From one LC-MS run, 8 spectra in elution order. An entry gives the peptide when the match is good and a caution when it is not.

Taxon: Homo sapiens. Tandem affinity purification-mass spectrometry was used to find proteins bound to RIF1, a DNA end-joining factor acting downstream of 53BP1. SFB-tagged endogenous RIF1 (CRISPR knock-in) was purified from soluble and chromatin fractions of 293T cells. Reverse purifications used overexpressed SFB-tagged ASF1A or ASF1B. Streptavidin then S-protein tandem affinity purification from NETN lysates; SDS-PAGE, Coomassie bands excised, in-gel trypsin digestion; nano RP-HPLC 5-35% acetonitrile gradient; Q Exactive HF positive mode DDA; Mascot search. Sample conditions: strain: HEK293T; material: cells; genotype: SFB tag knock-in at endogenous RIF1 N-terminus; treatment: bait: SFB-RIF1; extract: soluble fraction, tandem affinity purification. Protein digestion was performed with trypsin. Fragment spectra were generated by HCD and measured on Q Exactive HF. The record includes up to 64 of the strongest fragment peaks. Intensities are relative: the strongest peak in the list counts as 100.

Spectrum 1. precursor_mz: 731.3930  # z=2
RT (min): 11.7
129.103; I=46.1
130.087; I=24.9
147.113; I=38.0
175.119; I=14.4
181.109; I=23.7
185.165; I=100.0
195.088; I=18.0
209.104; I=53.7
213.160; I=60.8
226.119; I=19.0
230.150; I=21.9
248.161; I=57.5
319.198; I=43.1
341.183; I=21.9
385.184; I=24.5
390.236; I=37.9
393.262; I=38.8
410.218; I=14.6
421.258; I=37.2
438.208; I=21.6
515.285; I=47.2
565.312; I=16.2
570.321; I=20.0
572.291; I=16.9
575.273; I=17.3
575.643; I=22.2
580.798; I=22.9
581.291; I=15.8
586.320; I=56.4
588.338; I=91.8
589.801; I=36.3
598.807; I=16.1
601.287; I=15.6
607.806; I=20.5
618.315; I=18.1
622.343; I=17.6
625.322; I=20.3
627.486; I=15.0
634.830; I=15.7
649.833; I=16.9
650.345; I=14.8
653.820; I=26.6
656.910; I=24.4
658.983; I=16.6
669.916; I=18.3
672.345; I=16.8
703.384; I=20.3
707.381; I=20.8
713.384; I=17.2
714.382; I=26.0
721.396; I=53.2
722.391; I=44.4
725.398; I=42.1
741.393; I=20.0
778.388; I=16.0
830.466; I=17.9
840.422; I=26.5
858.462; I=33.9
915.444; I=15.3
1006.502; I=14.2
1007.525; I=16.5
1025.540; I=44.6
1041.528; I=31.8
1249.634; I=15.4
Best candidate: VIAH[Oxidation]GKDHPTAATK
How sure: outside chance, 35%
Runners-up: VIAHGKDH[Oxidation]PTAATK, outside chance, 30%
Fragment assignments (first sequence):
129.103; I=46.1 y1-H2O
130.087; I=24.9 y1-NH3
147.113; I=38.0 y1
175.119; I=14.4 ?
181.109; I=23.7 ?
185.165; I=100.0 a2
195.088; I=18.0 ?
209.104; I=53.7 ?
213.160; I=60.8 b2
226.119; I=19.0 ?
230.150; I=21.9 y2-H2O
248.161; I=57.5 y2
319.198; I=43.1 y3
341.183; I=21.9 int. PTAA
385.184; I=24.5 ?
390.236; I=37.9 y4
393.262; I=38.8 ?
410.218; I=14.6 int. AH[Oxidation]GK
421.258; I=37.2 ?
438.208; I=21.6 int. GKDH
515.285; I=47.2 ?
565.312; I=16.2 ?
570.321; I=20.0 y6-H2O
572.291; I=16.9 ?
575.273; I=17.3 ?
575.643; I=22.2 ?
580.798; I=22.9 y11-H2O²⁺
581.291; I=15.8 y11-NH3²⁺
586.320; I=56.4 ?
588.338; I=91.8 y6
589.801; I=36.3 y11²⁺
598.807; I=16.1 ?
601.287; I=15.6 ?
607.806; I=20.5 ?
618.315; I=18.1 ?
622.343; I=17.6 ?
625.322; I=20.3 y12²⁺
627.486; I=15.0 ?
634.830; I=15.7 ?
649.833; I=16.9 b13-NH3²⁺
650.345; I=14.8 ?
653.820; I=26.6 ?
656.910; I=24.4 ?
658.983; I=16.6 ?
669.916; I=18.3 ?
672.345; I=16.8 ?
703.384; I=20.3 ?
707.381; I=20.8 y7-H2O
713.384; I=17.2 ?
714.382; I=26.0 ?
721.396; I=53.2 ?
722.391; I=44.4 parent-H2O²⁺
725.398; I=42.1 y7
741.393; I=20.0 ?
778.388; I=16.0 ?
830.466; I=17.9 ?
840.422; I=26.5 y8
858.462; I=33.9 ?
915.444; I=15.3 ?
1006.502; I=14.2 ?
1007.525; I=16.5 y10-H2O
1025.540; I=44.6 y10
1041.528; I=31.8 ?
1249.634; I=15.4 y12

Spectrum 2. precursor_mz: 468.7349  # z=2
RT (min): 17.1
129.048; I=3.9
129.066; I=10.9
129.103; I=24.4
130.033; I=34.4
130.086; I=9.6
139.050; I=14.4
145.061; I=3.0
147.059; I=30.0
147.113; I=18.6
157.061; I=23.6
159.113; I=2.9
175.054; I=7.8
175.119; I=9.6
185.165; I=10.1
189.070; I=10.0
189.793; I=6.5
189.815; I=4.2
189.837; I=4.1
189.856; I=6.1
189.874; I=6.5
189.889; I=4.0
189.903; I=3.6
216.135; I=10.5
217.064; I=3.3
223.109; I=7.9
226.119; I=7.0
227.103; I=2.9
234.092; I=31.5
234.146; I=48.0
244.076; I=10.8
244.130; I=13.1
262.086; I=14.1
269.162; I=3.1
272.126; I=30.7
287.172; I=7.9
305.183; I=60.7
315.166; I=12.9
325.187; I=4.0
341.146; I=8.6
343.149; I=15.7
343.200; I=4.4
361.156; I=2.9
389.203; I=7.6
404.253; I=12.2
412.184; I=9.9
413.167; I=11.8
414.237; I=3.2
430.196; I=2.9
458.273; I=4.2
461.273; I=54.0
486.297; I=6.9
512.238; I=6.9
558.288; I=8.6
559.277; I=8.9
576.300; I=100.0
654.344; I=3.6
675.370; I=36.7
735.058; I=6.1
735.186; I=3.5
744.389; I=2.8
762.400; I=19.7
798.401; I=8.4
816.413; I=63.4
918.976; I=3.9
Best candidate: C[+71.0371]SVN[+0.9840]GVASK
How sure: probable, 90%
Fragment assignments:
129.048; I=3.9 ?
129.066; I=10.9 ?
129.103; I=24.4 y1-H2O
130.033; I=34.4 ?
130.086; I=9.6 y1-NH3
139.050; I=14.4 ?
145.061; I=3.0 ?
147.059; I=30.0 a1
147.113; I=18.6 y1
157.061; I=23.6 ?
159.113; I=2.9 ?
175.054; I=7.8 ?
175.119; I=9.6 ?
185.165; I=10.1 ?
189.070; I=10.0 ?
189.793; I=6.5 ?
189.815; I=4.2 ?
189.837; I=4.1 ?
189.856; I=6.1 ?
189.874; I=6.5 ?
189.889; I=4.0 ?
189.903; I=3.6 ?
216.135; I=10.5 y2-H2O
217.064; I=3.3 ?
223.109; I=7.9 ?
226.119; I=7.0 ?
227.103; I=2.9 ?
234.092; I=31.5 a2
234.146; I=48.0 y2
244.076; I=10.8 b2-H2O
244.130; I=13.1 ?
262.086; I=14.1 b2
269.162; I=3.1 ?
272.126; I=30.7 int. VN[+0.9840]G
287.172; I=7.9 y3-H2O
305.183; I=60.7 y3
315.166; I=12.9 int. GVAS
325.187; I=4.0 ?
341.146; I=8.6 ?
343.149; I=15.7 b3-H2O
343.200; I=4.4 ?
361.156; I=2.9 b3
389.203; I=7.6 ?
404.253; I=12.2 y4
412.184; I=9.9 ?
413.167; I=11.8 ?
414.237; I=3.2 ?
430.196; I=2.9 ?
458.273; I=4.2 ?
461.273; I=54.0 y5
486.297; I=6.9 ?
512.238; I=6.9 ?
558.288; I=8.6 y6-H2O
559.277; I=8.9 y6-NH3
576.300; I=100.0 y6
654.344; I=3.6 ?
675.370; I=36.7 y7
735.058; I=6.1 ?
735.186; I=3.5 ?
744.389; I=2.8 y8-H2O
762.400; I=19.7 y8
798.401; I=8.4 ?
816.413; I=63.4 ?
918.976; I=3.9 ?

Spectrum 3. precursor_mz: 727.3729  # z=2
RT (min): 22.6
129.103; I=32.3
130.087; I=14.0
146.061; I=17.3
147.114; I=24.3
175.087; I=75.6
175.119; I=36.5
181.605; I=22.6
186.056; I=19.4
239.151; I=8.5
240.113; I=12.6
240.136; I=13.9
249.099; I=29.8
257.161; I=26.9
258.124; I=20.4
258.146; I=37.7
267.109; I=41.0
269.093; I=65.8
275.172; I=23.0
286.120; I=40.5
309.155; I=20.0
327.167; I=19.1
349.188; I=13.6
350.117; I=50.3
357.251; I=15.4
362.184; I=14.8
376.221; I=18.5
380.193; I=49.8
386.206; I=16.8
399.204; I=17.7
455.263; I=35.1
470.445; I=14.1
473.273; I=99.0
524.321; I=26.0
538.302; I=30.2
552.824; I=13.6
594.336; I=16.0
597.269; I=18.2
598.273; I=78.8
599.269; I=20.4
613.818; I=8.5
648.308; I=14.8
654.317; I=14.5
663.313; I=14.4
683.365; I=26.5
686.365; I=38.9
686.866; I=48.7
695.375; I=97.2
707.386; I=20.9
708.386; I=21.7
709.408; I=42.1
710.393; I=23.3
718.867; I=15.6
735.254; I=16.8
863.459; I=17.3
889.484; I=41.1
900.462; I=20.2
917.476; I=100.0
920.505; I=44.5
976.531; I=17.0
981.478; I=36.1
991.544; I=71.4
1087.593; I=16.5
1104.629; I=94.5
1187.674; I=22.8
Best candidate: W[Dioxidation]MLAGRPHPTQK
How sure: uncertain, 55%
Runners-up: WM[Dioxidation]LAGRPHPTQK, outside chance, 35%
Fragment assignments (first sequence):
129.103; I=32.3 y1-H2O
130.087; I=14.0 y1-NH3
146.061; I=17.3 ?
147.114; I=24.3 y1
175.087; I=75.6 ?
175.119; I=36.5 ?
181.605; I=22.6 ?
186.056; I=19.4 ?
239.151; I=8.5 ?
240.113; I=12.6 ?
240.136; I=13.9 ?
249.099; I=29.8 ?
257.161; I=26.9 y2-H2O
258.124; I=20.4 ?
258.146; I=37.7 y2-NH3
267.109; I=41.0 ?
269.093; I=65.8 ?
275.172; I=23.0 y2
286.120; I=40.5 ?
309.155; I=20.0 int. PTQ-H2O
327.167; I=19.1 int. PTQ
349.188; I=13.6 ?
350.117; I=50.3 b2
357.251; I=15.4 ?
362.184; I=14.8 ?
376.221; I=18.5 y3
380.193; I=49.8 ?
386.206; I=16.8 ?
399.204; I=17.7 ?
455.263; I=35.1 y4-H2O
470.445; I=14.1 ?
473.273; I=99.0 y4
524.321; I=26.0 ?
538.302; I=30.2 ?
552.824; I=13.6 y10²⁺
594.336; I=16.0 ?
597.269; I=18.2 ?
598.273; I=78.8 ?
599.269; I=20.4 ?
613.818; I=8.5 ?
648.308; I=14.8 ?
654.317; I=14.5 b11²⁺
663.313; I=14.4 ?
683.365; I=26.5 ?
686.365; I=38.9 ?
686.866; I=48.7 ?
695.375; I=97.2 ?
707.386; I=20.9 y6
708.386; I=21.7 ?
709.408; I=42.1 ?
710.393; I=23.3 ?
718.867; I=15.6 parent-NH3²⁺
735.254; I=16.8 ?
863.459; I=17.3 ?
889.484; I=41.1 ?
900.462; I=20.2 ?
917.476; I=100.0 ?
920.505; I=44.5 y8
976.531; I=17.0 ?
981.478; I=36.1 b8
991.544; I=71.4 y9
1087.593; I=16.5 y10-NH3
1104.629; I=94.5 y10
1187.674; I=22.8 ?

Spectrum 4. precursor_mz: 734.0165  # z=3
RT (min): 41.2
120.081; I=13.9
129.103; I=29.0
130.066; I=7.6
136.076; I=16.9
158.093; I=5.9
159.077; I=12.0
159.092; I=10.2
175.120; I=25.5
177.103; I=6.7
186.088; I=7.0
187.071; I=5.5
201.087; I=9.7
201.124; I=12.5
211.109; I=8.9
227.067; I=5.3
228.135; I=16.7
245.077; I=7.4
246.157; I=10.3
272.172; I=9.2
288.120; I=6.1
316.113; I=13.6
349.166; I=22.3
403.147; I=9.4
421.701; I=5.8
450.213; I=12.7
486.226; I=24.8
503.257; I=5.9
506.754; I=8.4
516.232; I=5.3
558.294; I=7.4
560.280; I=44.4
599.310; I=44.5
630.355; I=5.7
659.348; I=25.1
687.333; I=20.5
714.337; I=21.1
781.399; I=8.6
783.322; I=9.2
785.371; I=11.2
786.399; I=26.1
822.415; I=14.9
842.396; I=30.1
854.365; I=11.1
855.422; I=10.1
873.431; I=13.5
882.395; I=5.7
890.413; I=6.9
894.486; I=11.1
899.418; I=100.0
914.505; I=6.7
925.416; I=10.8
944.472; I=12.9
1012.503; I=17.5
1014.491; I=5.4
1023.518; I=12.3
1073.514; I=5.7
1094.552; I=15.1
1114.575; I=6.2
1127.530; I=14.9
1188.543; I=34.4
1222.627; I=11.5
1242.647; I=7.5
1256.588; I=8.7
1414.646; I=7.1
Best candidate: KAATGEEVSAEDLGGADLHC[+71.0371]R
How sure: probable, 90%
Fragment assignments:
120.081; I=13.9 ?
129.103; I=29.0 ?
130.066; I=7.6 ?
136.076; I=16.9 ?
158.093; I=5.9 y1-NH3
159.077; I=12.0 int. TG
159.092; I=10.2 ?
175.120; I=25.5 y1
177.103; I=6.7 ?
186.088; I=7.0 int. GGA
187.071; I=5.5 int. GE
201.087; I=9.7 int. AE
201.124; I=12.5 ?
211.109; I=8.9 ?
227.067; I=5.3 int. ED-H2O
228.135; I=16.7 int. LGG
245.077; I=7.4 int. ED
246.157; I=10.3 ?
272.172; I=9.2 ?
288.120; I=6.1 int. TGE
316.113; I=13.6 int. GEE
349.166; I=22.3 y2
403.147; I=9.4 int. SAED
421.701; I=5.8 y7²⁺
450.213; I=12.7 y8²⁺
486.226; I=24.8 y3
503.257; I=5.9 ?
506.754; I=8.4 y9²⁺
516.232; I=5.3 ?
558.294; I=7.4 b6
560.280; I=44.4 ?
599.310; I=44.5 y4
630.355; I=5.7 ?
659.348; I=25.1 ?
687.333; I=20.5 b7
714.337; I=21.1 y5
781.399; I=8.6 ?
783.322; I=9.2 ?
785.371; I=11.2 y6
786.399; I=26.1 b8
822.415; I=14.9 ?
842.396; I=30.1 y7
854.365; I=11.1 ?
855.422; I=10.1 b9-H2O
873.431; I=13.5 b9
882.395; I=5.7 y8-NH3
890.413; I=6.9 ?
894.486; I=11.1 ?
899.418; I=100.0 y8
914.505; I=6.7 ?
925.416; I=10.8 ?
944.472; I=12.9 b10
1012.503; I=17.5 y9
1014.491; I=5.4 ?
1023.518; I=12.3 ?
1073.514; I=5.7 b11
1094.552; I=15.1 ?
1114.575; I=6.2 ?
1127.530; I=14.9 y10
1188.543; I=34.4 b12
1222.627; I=11.5 ?
1242.647; I=7.5 ?
1256.588; I=8.7 ?
1414.646; I=7.1 y13

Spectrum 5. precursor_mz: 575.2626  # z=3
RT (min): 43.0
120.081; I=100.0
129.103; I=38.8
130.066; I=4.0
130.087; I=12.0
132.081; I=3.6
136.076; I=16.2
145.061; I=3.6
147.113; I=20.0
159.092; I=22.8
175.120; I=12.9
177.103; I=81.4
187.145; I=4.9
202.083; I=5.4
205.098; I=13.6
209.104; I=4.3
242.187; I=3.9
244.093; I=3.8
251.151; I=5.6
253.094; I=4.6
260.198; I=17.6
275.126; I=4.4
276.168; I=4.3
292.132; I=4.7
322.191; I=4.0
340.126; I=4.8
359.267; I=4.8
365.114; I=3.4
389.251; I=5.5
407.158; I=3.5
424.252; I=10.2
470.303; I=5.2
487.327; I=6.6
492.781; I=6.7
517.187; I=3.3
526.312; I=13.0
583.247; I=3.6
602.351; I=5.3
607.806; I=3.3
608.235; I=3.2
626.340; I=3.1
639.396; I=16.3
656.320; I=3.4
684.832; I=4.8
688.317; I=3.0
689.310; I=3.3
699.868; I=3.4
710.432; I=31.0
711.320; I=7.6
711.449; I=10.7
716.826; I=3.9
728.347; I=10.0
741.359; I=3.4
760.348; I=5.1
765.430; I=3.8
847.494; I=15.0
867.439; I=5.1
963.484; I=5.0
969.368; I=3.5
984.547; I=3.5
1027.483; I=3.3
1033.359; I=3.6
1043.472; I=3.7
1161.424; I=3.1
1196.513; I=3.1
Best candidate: GFSGGM[Oxidation]KDM[Dioxidation]YDQVLK
How sure: probable, 90%
Monoisotopic mass: 1722.7593 Da
Error: +3.9 ppm
Bond coverage: 9 of 14
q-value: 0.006
Stretches of unproven order: G1-F2, G5-K7, D8-Y10
Fragment assignments:
120.081; I=100.0 Imm-F
129.103; I=38.8 y1-H2O
130.066; I=4.0 ?
130.087; I=12.0 y1-NH3
132.081; I=3.6 ?
136.076; I=16.2 Imm-Y
145.061; I=3.6 int. SG
147.113; I=20.0 y1
159.092; I=22.8 ?
175.120; I=12.9 ?
177.103; I=81.4 a2
187.145; I=4.9 ?
202.083; I=5.4 int. SGG
205.098; I=13.6 b2
209.104; I=4.3 ?
242.187; I=3.9 y2-H2O
244.093; I=3.8 int. DQ
251.151; I=5.6 ?
253.094; I=4.6 ?
260.198; I=17.6 y2
275.126; I=4.4 ?
276.168; I=4.3 ?
292.132; I=4.7 b3
322.191; I=4.0 ?
340.126; I=4.8 ?
359.267; I=4.8 y3
365.114; I=3.4 ?
389.251; I=5.5 ?
407.158; I=3.5 int. KDM[Dioxidation]
424.252; I=10.2 ?
470.303; I=5.2 y4-NH3
487.327; I=6.6 y4
492.781; I=6.7 ?
517.187; I=3.3 ?
526.312; I=13.0 ?
583.247; I=3.6 ?
602.351; I=5.3 y5
607.806; I=3.3 ?
608.235; I=3.2 ?
626.340; I=3.1 ?
639.396; I=16.3 ?
656.320; I=3.4 y11-CH4SO²⁺
684.832; I=4.8 y12-CH4SO²⁺
688.317; I=3.0 y11²⁺
689.310; I=3.3 ?
699.868; I=3.4 ?
710.432; I=31.0 ?
711.320; I=7.6 ?
711.449; I=10.7 ?
716.826; I=3.9 y12²⁺
728.347; I=10.0 y13-CH4SO²⁺
741.359; I=3.4 ?
760.348; I=5.1 y13²⁺
765.430; I=3.8 ?
847.494; I=15.0 ?
867.439; I=5.1 ?
963.484; I=5.0 ?
969.368; I=3.5 ?
984.547; I=3.5 ?
1027.483; I=3.3 ?
1033.359; I=3.6 ?
1043.472; I=3.7 y8
1161.424; I=3.1 ?
1196.513; I=3.1 ?

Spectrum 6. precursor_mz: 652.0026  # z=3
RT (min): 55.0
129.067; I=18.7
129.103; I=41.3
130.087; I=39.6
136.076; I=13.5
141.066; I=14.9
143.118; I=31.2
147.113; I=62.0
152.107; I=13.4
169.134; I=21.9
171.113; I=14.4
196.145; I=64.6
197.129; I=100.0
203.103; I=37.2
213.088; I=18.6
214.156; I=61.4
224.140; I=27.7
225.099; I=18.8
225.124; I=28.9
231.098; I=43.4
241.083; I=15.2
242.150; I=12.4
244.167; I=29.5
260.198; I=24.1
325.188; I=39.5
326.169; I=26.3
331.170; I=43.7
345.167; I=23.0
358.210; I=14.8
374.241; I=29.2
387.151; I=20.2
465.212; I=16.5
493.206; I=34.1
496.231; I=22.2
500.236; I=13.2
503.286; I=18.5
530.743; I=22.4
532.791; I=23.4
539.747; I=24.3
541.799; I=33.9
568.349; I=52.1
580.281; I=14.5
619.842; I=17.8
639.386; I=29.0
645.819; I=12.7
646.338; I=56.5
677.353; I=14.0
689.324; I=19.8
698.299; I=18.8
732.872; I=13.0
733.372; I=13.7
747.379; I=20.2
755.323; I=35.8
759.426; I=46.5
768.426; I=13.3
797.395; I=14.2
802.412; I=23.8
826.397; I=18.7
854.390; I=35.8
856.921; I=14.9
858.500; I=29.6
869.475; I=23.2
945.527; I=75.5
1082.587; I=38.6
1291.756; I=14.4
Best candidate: QLTEEDGVHSVIE[Methyl]ENIK
How sure: probable, 85%
Monoisotopic mass: 1952.9691 Da
Error: +8.6 ppm
Bond coverage: 12 of 16
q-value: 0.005
Stretches of unproven order: Q1-L2, T3-E5, G7-V8
Fragment assignments:
129.067; I=18.7 ?
129.103; I=41.3 y1-H2O
130.087; I=39.6 y1-NH3
136.076; I=13.5 ?
141.066; I=14.9 ?
143.118; I=31.2 ?
147.113; I=62.0 y1
152.107; I=13.4 ?
169.134; I=21.9 ?
171.113; I=14.4 ?
196.145; I=64.6 ?
197.129; I=100.0 ?
203.103; I=37.2 int. TE-CO
213.088; I=18.6 int. TE-H2O
214.156; I=61.4 a2
224.140; I=27.7 b2-H2O
225.099; I=18.8 int. HS
225.124; I=28.9 b2-NH3
231.098; I=43.4 int. TE
241.083; I=15.2 ?
242.150; I=12.4 b2
244.167; I=29.5 ?
260.198; I=24.1 y2
325.188; I=39.5 b3-H2O
326.169; I=26.3 b3-NH3
331.170; I=43.7 ?
345.167; I=23.0 ?
358.210; I=14.8 ?
374.241; I=29.2 y3
387.151; I=20.2 int. E[Methyl]EN
465.212; I=16.5 ?
493.206; I=34.1 ?
496.231; I=22.2 b9-H2O²⁺
500.236; I=13.2 int. IE[Methyl]EN
503.286; I=18.5 y4
530.743; I=22.4 ?
532.791; I=23.4 y9-H2O²⁺
539.747; I=24.3 b10-H2O²⁺
541.799; I=33.9 y9²⁺
568.349; I=52.1 ?
580.281; I=14.5 ?
619.842; I=17.8 y11²⁺
639.386; I=29.0 ?
645.819; I=12.7 b12-H2O²⁺
646.338; I=56.5 y5
677.353; I=14.0 y12²⁺
689.324; I=19.8 ?
698.299; I=18.8 b6-H2O
732.872; I=13.0 y13-H2O²⁺
733.372; I=13.7 y13-H2O²⁺ isotope
747.379; I=20.2 ?
755.323; I=35.8 b7-H2O
759.426; I=46.5 y6
768.426; I=13.3 ?
797.395; I=14.2 y14-H2O²⁺
802.412; I=23.8 ?
826.397; I=18.7 ?
854.390; I=35.8 b8-H2O
856.921; I=14.9 y15²⁺
858.500; I=29.6 y7
869.475; I=23.2 ?
945.527; I=75.5 y8
1082.587; I=38.6 y9
1291.756; I=14.4 ?

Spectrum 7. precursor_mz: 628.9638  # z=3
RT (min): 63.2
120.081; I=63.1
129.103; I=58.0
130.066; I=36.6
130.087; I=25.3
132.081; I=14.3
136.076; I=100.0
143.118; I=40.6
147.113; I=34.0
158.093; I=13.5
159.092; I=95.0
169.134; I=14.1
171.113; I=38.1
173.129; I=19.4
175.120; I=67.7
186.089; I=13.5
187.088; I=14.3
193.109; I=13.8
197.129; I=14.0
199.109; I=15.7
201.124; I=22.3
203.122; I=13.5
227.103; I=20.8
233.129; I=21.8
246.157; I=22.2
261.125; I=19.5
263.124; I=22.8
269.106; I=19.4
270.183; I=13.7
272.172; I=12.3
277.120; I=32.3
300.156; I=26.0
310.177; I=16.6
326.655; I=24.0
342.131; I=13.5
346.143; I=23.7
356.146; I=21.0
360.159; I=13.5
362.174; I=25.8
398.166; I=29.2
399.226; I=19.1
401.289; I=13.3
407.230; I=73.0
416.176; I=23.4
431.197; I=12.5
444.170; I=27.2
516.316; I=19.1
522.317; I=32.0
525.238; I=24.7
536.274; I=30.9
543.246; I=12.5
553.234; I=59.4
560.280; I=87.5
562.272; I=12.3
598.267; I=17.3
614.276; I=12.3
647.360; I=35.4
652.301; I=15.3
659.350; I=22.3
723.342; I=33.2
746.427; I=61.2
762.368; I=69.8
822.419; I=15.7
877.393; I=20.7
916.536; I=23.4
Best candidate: not identified

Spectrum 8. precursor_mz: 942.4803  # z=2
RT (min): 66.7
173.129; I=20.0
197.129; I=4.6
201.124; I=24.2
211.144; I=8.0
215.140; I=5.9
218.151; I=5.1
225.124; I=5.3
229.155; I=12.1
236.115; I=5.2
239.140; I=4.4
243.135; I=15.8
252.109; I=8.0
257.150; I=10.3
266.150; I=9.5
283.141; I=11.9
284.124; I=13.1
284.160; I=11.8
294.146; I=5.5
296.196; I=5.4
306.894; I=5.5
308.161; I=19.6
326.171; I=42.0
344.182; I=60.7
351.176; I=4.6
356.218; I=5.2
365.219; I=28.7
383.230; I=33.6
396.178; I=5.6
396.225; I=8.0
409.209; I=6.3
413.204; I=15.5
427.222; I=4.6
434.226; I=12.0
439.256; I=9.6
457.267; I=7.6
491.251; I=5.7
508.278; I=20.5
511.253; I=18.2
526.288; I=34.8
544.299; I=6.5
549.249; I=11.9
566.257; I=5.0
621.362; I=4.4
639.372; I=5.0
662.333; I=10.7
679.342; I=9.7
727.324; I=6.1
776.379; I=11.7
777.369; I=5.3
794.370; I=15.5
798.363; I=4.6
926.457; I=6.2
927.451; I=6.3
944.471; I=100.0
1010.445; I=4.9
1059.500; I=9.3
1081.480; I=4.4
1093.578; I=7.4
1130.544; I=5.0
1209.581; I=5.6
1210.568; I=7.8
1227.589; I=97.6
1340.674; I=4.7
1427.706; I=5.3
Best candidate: TVE[Methyl]LSIPADPANLDSEAK
How sure: favoured, 80%
Fragment assignments:
173.129; I=20.0 a2
197.129; I=4.6 ?
201.124; I=24.2 b2
211.144; I=8.0 int. IP
215.140; I=5.9 int. VE[Methyl]-CO
218.151; I=5.1 y2
225.124; I=5.3 int. VE[Methyl]-H2O
229.155; I=12.1 int. E[Methyl]L-CO
236.115; I=5.2 ?
239.140; I=4.4 int. E[Methyl]L-H2O
243.135; I=15.8 int. VE[Methyl]
252.109; I=8.0 ?
257.150; I=10.3 int. E[Methyl]L
266.150; I=9.5 ?
283.141; I=11.9 int. PAN
284.124; I=13.1 int. PAD
284.160; I=11.8 ?
294.146; I=5.5 ?
296.196; I=5.4 ?
306.894; I=5.5 ?
308.161; I=19.6 ?
326.171; I=42.0 b3-H2O
344.182; I=60.7 b3
351.176; I=4.6 ?
356.218; I=5.2 int. VE[Methyl]L
365.219; I=28.7 ?
383.230; I=33.6 ?
396.178; I=5.6 ?
396.225; I=8.0 int. PANL
409.209; I=6.3 ?
413.204; I=15.5 ?
427.222; I=4.6 ?
434.226; I=12.0 y4
439.256; I=9.6 b4-H2O
457.267; I=7.6 b4
491.251; I=5.7 ?
508.278; I=20.5 ?
511.253; I=18.2 int. PANLD
526.288; I=34.8 b5-H2O
544.299; I=6.5 b5
549.249; I=11.9 y5
566.257; I=5.0 int. PADPAN
621.362; I=4.4 ?
639.372; I=5.0 b6-H2O
662.333; I=10.7 y6
679.342; I=9.7 ?
727.324; I=6.1 ?
776.379; I=11.7 y7
777.369; I=5.3 ?
794.370; I=15.5 ?
798.363; I=4.6 ?
926.457; I=6.2 y9-H2O
927.451; I=6.3 y9-NH3
944.471; I=100.0 y9
1010.445; I=4.9 ?
1059.500; I=9.3 y10
1081.480; I=4.4 ?
1093.578; I=7.4 ?
1130.544; I=5.0 y11
1209.581; I=5.6 y12-H2O
1210.568; I=7.8 y12-NH3
1227.589; I=97.6 y12
1340.674; I=4.7 y13
1427.706; I=5.3 y14